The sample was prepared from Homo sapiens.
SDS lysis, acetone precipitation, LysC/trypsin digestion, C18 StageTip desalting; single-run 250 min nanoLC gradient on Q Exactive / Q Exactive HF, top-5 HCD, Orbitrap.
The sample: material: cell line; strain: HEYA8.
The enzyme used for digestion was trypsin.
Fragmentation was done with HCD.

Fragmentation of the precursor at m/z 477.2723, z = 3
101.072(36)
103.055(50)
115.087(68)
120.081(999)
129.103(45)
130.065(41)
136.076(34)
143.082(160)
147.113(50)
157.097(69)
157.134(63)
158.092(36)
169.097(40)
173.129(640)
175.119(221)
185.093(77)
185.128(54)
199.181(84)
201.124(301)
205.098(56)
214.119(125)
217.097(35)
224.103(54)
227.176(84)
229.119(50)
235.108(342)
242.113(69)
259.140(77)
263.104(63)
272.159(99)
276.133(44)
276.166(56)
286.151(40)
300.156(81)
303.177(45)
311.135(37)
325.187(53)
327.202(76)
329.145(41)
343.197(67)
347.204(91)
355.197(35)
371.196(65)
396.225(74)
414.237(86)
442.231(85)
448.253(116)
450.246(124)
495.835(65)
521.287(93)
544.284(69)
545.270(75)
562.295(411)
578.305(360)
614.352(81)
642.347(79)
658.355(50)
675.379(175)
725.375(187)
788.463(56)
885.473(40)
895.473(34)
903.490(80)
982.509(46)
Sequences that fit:
1. SLAAALDILNTATR	firm
Molecular formula: C61H108N18O21 | Species: Homo sapiens
Annotation: y1 +R at 175.119; y2 +T at 276.166; y3 +A at 347.204; y4 +T at 448.253; y5 +N at 562.295; y6 +L at 675.379; y7 +I at 788.463; y8 +D at 903.490; b2 +SL at 201.124; b3 +A at 272.159; b4 +A at 343.197; b5 +A at 414.237; b7 +LD at 642.347; y1-NH3 at 158.092; y2-NH3 at 259.140; y5-H2O at 544.284; y5-NH3 at 545.270; y6-NH3 at 658.355; y8-H2O at 885.473; b4-H2O at 325.187; b5-H2O at 396.225; a2 at 173.129; a7 at 614.352; int(AA-CO) at 115.087; int(AA) at 143.082; int(LA-CO) at 157.134; int(LA) at 185.128; int(IL-CO) at 199.181; int(AAA) at 214.119; int(IL) at 227.176; int(LD) at 229.119; int(ALD) at 300.156; int(LAAA) at 327.202